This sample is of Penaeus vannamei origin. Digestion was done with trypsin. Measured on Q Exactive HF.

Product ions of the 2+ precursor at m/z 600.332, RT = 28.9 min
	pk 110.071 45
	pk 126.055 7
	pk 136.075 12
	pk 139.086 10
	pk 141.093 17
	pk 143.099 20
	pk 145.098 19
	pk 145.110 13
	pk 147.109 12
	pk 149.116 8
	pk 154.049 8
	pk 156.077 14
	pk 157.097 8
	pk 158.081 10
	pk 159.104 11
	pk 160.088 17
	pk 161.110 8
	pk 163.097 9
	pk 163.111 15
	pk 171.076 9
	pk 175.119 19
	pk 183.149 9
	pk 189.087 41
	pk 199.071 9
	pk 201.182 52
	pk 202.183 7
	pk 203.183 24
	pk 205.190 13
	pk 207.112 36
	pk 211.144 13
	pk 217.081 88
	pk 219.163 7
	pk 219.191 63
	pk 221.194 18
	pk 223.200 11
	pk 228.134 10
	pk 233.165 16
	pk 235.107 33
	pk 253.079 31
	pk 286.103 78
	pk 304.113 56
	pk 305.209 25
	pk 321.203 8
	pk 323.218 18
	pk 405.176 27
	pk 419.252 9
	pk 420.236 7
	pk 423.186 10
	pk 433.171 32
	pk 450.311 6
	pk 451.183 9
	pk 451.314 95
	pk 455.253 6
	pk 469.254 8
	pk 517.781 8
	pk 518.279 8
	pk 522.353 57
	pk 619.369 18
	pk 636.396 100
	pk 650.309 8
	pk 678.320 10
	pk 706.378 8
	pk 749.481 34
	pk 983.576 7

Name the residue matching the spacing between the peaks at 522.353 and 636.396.
The observed gap, 114.043, agrees with the residue mass of asparagine (N), 114.043.

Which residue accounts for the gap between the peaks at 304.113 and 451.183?
The match is phenylalanine (F): gap 147.070, residue mass 147.068.

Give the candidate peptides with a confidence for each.
- SESFINAK[iTRAQ8plex], probability 99%

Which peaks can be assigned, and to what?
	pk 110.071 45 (?)
	pk 126.055 7 (?)
	pk 136.075 12 (?)
	pk 139.086 10 (?)
	pk 141.093 17 (?)
	pk 143.099 20 (?)
	pk 145.098 19 (?)
	pk 145.110 13 (?)
	pk 147.109 12 (?)
	pk 149.116 8 (?)
	pk 154.049 8 (?)
	pk 156.077 14 (?)
	pk 157.097 8 (?)
	pk 158.081 10 (?)
	pk 159.104 11 (?)
	pk 160.088 17 (?)
	pk 161.110 8 (?)
	pk 163.097 9 (?)
	pk 163.111 15 (?)
	pk 171.076 9 (?)
	pk 175.119 19 (?)
	pk 183.149 9 (?)
	pk 189.087 41 (a2)
	pk 199.071 9 (b2-H2O)
	pk 201.182 52 (?)
	pk 202.183 7 (?)
	pk 203.183 24 (?)
	pk 205.190 13 (?)
	pk 207.112 36 (internal SF-CO)
	pk 211.144 13 (?)
	pk 217.081 88 (b2)
	pk 219.163 7 (?)
	pk 219.191 63 (?)
	pk 221.194 18 (?)
	pk 223.200 11 (?)
	pk 228.134 10 (internal IN)
	pk 233.165 16 (?)
	pk 235.107 33 (internal SF)
	pk 253.079 31 (?)
	pk 286.103 78 (b3-H2O)
	pk 304.113 56 (b3)
	pk 305.209 25 (?)
	pk 321.203 8 (?)
	pk 323.218 18 (?)
	pk 405.176 27 (?)
	pk 419.252 9 (?)
	pk 420.236 7 (?)
	pk 423.186 10 (a4)
	pk 433.171 32 (b4-H2O)
	pk 450.311 6 (?)
	pk 451.183 9 (b4)
	pk 451.314 95 (y1)
	pk 455.253 6 (?)
	pk 469.254 8 (?)
	pk 517.781 8 (?)
	pk 518.279 8 (?)
	pk 522.353 57 (y2)
	pk 619.369 18 (y3-NH3)
	pk 636.396 100 (y3)
	pk 650.309 8 (?)
	pk 678.320 10 (?)
	pk 706.378 8 (?)
	pk 749.481 34 (y4)
	pk 983.576 7 (y6)

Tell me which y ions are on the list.
y1, y2, y3, y4 and y6.

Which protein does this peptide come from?
Beta-1,3-glucan-binding protein (P81182), residues 816 to 823 (shared; other genes: 2).

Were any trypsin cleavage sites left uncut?
No, none.

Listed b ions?
b2, b3 and b4.